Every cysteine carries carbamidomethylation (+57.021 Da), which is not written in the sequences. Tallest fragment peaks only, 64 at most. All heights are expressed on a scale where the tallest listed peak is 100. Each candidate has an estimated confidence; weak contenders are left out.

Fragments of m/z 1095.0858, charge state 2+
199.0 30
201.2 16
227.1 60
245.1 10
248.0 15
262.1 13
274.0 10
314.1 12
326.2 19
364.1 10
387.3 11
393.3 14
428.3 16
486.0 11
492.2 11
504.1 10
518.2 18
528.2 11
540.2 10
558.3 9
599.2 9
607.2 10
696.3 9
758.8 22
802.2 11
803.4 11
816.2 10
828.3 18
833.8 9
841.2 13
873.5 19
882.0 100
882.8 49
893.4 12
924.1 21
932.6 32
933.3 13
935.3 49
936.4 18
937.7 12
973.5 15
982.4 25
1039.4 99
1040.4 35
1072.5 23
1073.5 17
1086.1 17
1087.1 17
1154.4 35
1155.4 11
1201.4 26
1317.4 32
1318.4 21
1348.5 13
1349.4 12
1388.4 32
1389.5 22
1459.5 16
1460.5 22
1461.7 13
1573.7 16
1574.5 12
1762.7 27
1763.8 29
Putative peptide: LIVTPGFLFEHPVYEAQTK
Conf.: 99%
Mods: none; Calculated monoisotopic mass: 2188.1568 Da; Backbone bonds with an ion: 8 of 18; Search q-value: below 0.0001; From protein: Basic membrane protein (HMPREF0389_01008, D6GQN3); Residues: 104-122; Measured neutral mass: 2188.157 Da
Peak assignments:
a2: 199.0
b2: 227.1
y2: 248.0
b3: 326.2
b8: 841.2
y15++: 882.0
y16++: 932.6
y8: 935.3
y8 isotope: 936.4
y9: 1072.5
y9 isotope: 1073.5
precursor-H2O++: 1086.1
y10: 1201.4
y11: 1348.5
y11 isotope: 1349.4
y15: 1762.7
y15 isotope: 1763.8

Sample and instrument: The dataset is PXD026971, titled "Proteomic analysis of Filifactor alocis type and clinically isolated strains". The sample was prepared from Filifactor alocis. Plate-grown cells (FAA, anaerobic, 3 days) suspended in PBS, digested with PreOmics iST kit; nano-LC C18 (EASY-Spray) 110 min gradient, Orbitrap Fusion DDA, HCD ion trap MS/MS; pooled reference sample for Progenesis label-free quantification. Sample details: material: cells; medium: fastidious anaerobe agar; time: 3 days; extract: tryptic digest (PreOmics iST). Digestion enzyme: trypsin. Fragment spectra were generated by HCD and measured on Orbitrap Fusion. Fragment tolerance: 0.5 m/z.